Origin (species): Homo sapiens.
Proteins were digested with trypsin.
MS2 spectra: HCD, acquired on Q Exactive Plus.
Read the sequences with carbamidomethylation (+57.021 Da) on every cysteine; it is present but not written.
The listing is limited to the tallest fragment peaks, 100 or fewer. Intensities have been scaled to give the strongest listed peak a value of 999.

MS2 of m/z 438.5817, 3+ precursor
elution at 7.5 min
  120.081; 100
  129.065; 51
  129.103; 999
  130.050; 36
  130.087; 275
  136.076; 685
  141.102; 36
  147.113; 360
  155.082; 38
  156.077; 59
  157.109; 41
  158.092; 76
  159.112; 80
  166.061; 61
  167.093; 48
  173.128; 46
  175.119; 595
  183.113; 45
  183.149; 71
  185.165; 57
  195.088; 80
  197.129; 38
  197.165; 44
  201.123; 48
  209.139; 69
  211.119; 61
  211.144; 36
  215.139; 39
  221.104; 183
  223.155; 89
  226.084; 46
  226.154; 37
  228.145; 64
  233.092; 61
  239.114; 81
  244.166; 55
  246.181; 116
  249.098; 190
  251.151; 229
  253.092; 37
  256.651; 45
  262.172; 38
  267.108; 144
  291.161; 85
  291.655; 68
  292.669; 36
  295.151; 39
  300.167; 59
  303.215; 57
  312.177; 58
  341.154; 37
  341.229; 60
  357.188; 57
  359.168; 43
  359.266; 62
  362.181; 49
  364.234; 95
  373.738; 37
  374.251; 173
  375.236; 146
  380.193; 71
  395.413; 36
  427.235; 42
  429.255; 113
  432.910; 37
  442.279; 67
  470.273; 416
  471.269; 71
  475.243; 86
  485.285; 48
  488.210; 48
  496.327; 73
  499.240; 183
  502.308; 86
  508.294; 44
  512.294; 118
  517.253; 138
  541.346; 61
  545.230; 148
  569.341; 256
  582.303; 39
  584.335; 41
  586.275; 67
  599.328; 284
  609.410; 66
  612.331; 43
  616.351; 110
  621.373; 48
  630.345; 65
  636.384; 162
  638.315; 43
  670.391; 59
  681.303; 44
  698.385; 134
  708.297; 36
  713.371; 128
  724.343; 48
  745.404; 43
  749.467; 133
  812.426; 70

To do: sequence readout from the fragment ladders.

Since the precursor at m/z 438.5817 has charge 3+, its neutral mass is 1312.723 Da.

From a start of water plus a proton (19.018), the y ions read from the C-terminal end:
y1 175.119: +156.101 = R
y2 303.215: +128.096 = K
y3 374.251: +71.036 = A
y4 502.308: +128.057 = Q
y5 616.351: +114.043 = N
y6 745.404: +129.053 = E
Remainder from the last y ion to MH+: 568.33 = an unread stretch

b series (read from the N-terminus; start 1.007, a proton):
b2 228.145: +227.138 = a gap, perhaps A + R, or L/I + N, or Q + V
b3 341.229: +113.084 = L/I
b4 470.273: +129.044 = E
b5 569.341: +99.068 = V
b6 698.385: +129.044 = E
b7 812.426: +114.041 = N

These steps get as far as <gap 227.138>LEVENQAKR, leaving the gaps open. Mass does not tell L from I, so L stands for either.

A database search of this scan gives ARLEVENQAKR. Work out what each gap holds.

Gap 227.138 -> AR (227.138)
The peptide's calculated mass is 1312.721 Da.

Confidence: secure
Peak annotations:
157.109 y1-H2O
158.092 y1-NH3
175.119 y1
211.119 b2-NH3
228.145 b2
300.167 y5-NH3 2+
303.215 y2
341.229 b3
374.251 y3
432.910 precursor-NH3 3+
442.279 a4
470.273 b4
485.285 y4-NH3
502.308 y4
541.346 a5
569.341 b5
599.328 y5-NH3
616.351 y5
670.391 a6
698.385 b6
745.404 y6
812.426 b7